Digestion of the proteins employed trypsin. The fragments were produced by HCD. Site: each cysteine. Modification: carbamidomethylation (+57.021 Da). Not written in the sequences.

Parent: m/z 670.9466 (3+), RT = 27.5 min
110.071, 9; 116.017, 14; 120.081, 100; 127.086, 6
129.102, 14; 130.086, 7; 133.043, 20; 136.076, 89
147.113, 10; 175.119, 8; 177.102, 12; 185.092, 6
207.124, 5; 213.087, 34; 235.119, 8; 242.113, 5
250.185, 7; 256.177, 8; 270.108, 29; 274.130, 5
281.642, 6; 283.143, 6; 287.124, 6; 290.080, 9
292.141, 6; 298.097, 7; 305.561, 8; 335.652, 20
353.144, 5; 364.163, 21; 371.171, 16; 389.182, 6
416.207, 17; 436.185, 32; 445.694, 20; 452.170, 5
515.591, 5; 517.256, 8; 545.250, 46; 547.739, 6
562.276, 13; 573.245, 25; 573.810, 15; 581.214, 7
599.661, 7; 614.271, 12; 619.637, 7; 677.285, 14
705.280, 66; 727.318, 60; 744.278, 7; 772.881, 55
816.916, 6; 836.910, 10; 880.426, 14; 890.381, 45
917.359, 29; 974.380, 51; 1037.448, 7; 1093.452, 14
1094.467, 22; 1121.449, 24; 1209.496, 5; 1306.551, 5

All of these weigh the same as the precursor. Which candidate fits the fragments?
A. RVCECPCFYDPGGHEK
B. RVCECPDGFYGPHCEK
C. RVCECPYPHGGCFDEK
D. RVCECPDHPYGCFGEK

B

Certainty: 99%
Matched peaks:
120.081  b2-NH3^2
136.076  immonium Y
705.280  b5
727.318  y6
974.380  b8
545.250  b4
890.381  y7
213.087  int(PD)
436.185  y3
917.359  b7
270.108  int(PDG)
573.245  y4
1121.449  b9
1094.467  y9
364.163  y6^2
445.694  y7^2
133.043  immonium C(cam)
335.652  y5^2
416.207  b3
677.285  a5
1093.452  a9
129.102  y1-H2O
147.113  y1
110.071  immonium H
290.080  int(CE)
256.177  b2
235.119  int(PH)
517.256  a4
298.097  int(HC)
130.086  y1-NH3
1037.448  y8
287.124  y4^2
292.141  int(GPH)
547.739  y9^2
185.092  int(PD-CO)
452.170  int(GPHC)
353.144  b5^2
1209.496  y10
207.124  int(PH-CO)
1306.551  y11